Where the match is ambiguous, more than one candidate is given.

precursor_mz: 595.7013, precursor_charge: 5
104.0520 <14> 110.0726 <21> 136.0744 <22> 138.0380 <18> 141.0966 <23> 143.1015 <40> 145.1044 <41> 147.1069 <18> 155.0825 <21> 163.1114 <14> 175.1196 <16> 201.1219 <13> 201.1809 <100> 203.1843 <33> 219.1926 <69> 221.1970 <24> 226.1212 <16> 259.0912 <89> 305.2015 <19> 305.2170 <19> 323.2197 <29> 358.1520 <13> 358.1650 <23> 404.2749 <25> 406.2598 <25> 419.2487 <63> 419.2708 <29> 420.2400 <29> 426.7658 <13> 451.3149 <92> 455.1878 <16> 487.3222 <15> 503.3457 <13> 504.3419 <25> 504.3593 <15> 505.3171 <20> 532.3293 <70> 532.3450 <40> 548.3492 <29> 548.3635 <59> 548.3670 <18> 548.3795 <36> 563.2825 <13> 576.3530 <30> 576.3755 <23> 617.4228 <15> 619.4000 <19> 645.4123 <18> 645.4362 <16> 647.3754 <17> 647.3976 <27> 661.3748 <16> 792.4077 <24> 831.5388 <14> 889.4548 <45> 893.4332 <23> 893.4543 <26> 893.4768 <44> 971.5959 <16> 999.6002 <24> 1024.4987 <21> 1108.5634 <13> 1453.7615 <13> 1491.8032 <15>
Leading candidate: [+304.2054]-DK[+304.2054]FPGANDFGSEVIPGATSIGMR (90%)
Formula: C117[13C]14H208N34[15N]2O40S; Theoretical neutral mass: 2973.5480 Da; Precursor error: -26.1 ppm; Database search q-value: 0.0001; Neutral mass: 2973.470 Da; Stretches of unproven order: P4-D8, F9-I14, G16-M22
Peak labels: imm. M 104.05 | y1 175.12 | b1 420.24 | b2 2+ 426.77 | b7-NH3 2+ 661.37 | y8 792.41 | y9 889.45 | a3 971.60 | b3 999.60 | b8 1453.76

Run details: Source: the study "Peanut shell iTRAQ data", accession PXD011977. Sample source (organism): Arachis hypogaea. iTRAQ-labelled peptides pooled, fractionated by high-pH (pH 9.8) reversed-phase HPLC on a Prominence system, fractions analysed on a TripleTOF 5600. Recorded for this sample: run type: fraction series; material: shell; extract: high-pH reversed-phase peptide fraction; itraq channels: mixed treatment conditions. Enzymatic digestion was performed using trypsin. Acquisition instrument: TripleTOF 5600.